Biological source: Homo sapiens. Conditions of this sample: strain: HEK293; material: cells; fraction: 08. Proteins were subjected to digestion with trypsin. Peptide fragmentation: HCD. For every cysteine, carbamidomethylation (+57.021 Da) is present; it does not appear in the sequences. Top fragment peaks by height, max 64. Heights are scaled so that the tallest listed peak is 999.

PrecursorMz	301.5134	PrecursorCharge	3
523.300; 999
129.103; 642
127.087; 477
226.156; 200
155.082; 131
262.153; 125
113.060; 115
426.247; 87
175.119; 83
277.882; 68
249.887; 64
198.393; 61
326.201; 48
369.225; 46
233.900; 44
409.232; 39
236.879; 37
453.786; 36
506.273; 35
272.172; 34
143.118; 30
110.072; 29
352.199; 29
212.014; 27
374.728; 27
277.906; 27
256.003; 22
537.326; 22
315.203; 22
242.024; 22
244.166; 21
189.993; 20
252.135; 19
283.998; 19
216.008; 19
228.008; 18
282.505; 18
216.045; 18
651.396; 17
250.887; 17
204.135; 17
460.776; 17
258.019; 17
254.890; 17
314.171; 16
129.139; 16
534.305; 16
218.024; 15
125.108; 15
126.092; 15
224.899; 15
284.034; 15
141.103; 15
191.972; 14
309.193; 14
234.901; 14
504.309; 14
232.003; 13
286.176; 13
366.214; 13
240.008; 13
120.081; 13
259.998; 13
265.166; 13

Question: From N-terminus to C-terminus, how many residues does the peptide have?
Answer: Length: 9 residues.

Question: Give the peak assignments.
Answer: 175.119 = y1 +R, 272.172 = y2 +P, 369.225 = y3 +P, 426.247 = y4 +G, 523.300 = y5 +P, 262.153 = y5(2+), 651.396 = y6 +K, 326.201 = y6(2+), 374.728 = y7(2+) +P, 282.505 = y8(3+) +P, 155.082 = b2 +GP, 252.135 = b3 +P, 534.305 = b6 +KPG, 352.199 = y3-NH3, 506.273 = y5-NH3, 366.214 = y7-NH3(2+), 127.087 = a2, 226.156 = PK internal

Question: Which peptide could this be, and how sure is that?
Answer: {"GPPKPGPPR": "99%"}